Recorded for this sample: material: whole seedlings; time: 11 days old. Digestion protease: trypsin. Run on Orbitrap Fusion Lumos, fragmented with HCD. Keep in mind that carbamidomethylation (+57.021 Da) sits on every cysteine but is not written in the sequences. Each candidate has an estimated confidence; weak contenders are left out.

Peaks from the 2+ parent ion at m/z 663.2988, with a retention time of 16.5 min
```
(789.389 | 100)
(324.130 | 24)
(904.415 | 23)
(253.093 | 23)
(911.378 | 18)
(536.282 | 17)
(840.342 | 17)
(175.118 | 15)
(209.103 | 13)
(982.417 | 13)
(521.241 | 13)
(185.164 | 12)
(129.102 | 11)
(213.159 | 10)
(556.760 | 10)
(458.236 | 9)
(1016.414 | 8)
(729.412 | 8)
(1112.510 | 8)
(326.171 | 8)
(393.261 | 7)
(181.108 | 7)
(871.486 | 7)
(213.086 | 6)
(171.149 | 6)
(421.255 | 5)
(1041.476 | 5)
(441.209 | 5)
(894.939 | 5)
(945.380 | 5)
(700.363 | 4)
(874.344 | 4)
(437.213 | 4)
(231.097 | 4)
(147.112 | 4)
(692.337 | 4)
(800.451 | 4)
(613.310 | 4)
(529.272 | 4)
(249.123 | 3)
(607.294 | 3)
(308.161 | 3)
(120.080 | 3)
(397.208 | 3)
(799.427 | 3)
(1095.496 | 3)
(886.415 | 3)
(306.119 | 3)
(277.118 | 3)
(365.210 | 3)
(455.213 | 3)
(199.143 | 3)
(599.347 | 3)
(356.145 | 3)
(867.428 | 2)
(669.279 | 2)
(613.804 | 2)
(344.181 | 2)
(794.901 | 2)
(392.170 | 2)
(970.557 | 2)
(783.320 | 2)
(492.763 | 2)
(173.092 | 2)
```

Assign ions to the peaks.
y1 175.118; y3 392.170; y5 669.279; y6 783.320; y7 840.342; y8 911.378; y9 982.417; y10 1095.496; b2 231.097; b3 344.181; b2-H2O 213.086; b3-H2O 326.171; b4-H2O 397.208

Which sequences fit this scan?
1. ETLAAGNNYCGR - near certain
Likely interfering peptide: VIAHDPYAPADR, charge 2, m/z 662.84; its peaks: b2 213.159; b4 421.255; y4 458.236; y5 529.272; b5 536.282; y6 692.337; y7 789.389; b8 867.428; y8 904.415; y9 1041.476; y10 1112.510